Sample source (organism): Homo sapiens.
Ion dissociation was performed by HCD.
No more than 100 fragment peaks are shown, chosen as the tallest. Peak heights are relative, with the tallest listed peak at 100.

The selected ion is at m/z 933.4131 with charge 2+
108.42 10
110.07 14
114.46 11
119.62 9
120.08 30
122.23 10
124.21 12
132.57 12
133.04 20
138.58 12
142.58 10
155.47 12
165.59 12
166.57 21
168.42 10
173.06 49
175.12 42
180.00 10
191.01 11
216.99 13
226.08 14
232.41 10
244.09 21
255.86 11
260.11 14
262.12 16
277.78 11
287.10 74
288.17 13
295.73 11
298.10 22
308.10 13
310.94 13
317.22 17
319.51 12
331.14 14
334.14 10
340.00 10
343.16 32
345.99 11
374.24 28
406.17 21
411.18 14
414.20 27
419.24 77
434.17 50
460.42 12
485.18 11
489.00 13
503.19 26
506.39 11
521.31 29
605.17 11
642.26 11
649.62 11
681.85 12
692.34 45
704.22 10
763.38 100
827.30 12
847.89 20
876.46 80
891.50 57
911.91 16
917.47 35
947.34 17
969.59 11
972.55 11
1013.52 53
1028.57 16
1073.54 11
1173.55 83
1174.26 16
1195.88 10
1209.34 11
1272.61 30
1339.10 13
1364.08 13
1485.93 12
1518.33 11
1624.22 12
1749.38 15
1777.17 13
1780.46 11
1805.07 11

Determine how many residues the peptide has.
15 residues in total.

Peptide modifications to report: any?
Yes, it is modified: carbamylation on the N-terminus, carbamidomethylation on C4 and carbamidomethylation on C6.

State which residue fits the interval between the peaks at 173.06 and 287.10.
A difference of 114.04 is observed; it matches asparagine (N), residue mass 114.04.

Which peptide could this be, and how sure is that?
(carb)-ENFC(cam)VC(cam)HLATGDMLR, confident, 99%

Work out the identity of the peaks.
763.38 [y7], 1173.55 [y10], 876.46 [y8], 419.24 [y3], 287.10 [b2], 1013.52 [y9], 434.17 [b3], 173.06 [b1], 692.34 [y6], 175.12 [y1], 120.08 [F immonium], 1272.61 [y11], 298.10 [int(C(cam)H)], 406.17 [a3], 133.04 [C(cam) immonium], 262.12 [int(NF)], 110.07 [H immonium], 260.11 [int(C(cam)V)], 411.18 [int(C(cam)HL)], 308.10 [int(FC(cam))]

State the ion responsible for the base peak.
The ion at m/z 763.38 is y7, corresponding to the last 7 residues (ATGDMLR), charge 1+.